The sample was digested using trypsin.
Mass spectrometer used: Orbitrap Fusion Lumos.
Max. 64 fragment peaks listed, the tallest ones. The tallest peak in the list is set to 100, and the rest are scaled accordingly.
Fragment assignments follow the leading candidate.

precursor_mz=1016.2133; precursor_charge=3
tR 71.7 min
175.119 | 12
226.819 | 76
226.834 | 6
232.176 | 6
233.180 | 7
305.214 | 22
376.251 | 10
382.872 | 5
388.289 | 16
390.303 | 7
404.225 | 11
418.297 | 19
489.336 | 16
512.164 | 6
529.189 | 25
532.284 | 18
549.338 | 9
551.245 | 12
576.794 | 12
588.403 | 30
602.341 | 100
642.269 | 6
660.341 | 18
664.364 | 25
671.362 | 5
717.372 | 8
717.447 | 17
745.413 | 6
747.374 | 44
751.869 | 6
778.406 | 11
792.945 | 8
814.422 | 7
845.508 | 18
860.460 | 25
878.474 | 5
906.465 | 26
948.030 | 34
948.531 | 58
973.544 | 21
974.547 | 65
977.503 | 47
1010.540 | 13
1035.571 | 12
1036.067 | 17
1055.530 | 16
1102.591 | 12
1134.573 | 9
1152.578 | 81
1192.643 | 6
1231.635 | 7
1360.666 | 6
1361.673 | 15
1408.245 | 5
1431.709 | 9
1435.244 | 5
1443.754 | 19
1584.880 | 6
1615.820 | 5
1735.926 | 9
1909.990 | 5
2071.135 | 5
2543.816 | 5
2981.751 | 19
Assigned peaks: y1 175.119, y5 602.341, y6 717.372, y7 814.422, y10 1055.530, y11 1152.578, y11++ 576.794, y12 1584.880, y12++ 792.945, y17++ 1035.571, b1 418.297, b2 549.338, b3 664.364, b4 778.406, b5 906.465, b6 977.503, b12++ 948.030, y11-H2O 1134.573, b14-H2O 2071.135, b14-H2O++ 1036.067, a1 390.303, a5 878.474, prec-NH3+++ 1010.540, internal PPSGPN(+0.98) 551.245, whole tag 305.214, b12++ M+1 948.531
Proposed sequence: (+304.21)-LMDNQAPTTSVK(+304.21)PPSGPN(+0.98)GAWLR
Match confidence: 99%
Elemental formula: C122[13C]14H218N32[15N]4O40S | Calculated mass: 3045.6203 Da | Mass error: -0.7 ppm | Intensity explained: 50% | Cleavages seen: 13 of 22 | Measured neutral mass: 3045.618 Da | Order not fixed by the main ion series: P7-V11, P14-G16, G19-L22